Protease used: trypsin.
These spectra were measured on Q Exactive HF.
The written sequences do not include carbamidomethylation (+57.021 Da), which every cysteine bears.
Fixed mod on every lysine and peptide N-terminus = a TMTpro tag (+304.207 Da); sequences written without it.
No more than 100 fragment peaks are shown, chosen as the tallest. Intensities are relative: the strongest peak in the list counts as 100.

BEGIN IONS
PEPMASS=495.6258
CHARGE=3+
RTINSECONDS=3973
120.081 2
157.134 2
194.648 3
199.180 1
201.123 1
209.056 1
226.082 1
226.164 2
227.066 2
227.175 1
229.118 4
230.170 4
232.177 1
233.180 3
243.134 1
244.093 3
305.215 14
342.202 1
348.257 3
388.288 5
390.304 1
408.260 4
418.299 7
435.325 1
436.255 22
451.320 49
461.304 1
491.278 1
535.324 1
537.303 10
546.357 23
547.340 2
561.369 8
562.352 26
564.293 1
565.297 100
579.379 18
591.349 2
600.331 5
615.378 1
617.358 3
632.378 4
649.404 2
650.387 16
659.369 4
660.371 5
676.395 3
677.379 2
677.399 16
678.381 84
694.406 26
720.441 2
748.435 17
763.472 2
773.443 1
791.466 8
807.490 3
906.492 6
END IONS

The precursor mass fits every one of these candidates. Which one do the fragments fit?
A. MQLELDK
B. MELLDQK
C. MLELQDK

Best fit: B
Matches among the b and y ions: 4 for A, 10 for B and 7 for C.

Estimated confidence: secure
Annotated peaks:
565.30,b2
678.38,b3
451.32,y1
694.41,y3
562.35,y2-NH3
436.26,b1
579.38,y2
650.39,a3
305.22,intact tag
537.30,a2
561.37,y2-H2O
791.47,b4
906.49,b5
660.37,b3-H2O
229.12,internal-LD
408.26,a1
244.09,internal-DQ
807.49,y4
676.40,y3-H2O
226.16,y1++
763.47,a4
677.38,y3-NH3
199.18,internal-LL-CO
201.12,internal-LD-CO
243.13,internal-EL
342.20,internal-LLD
227.18,internal-LL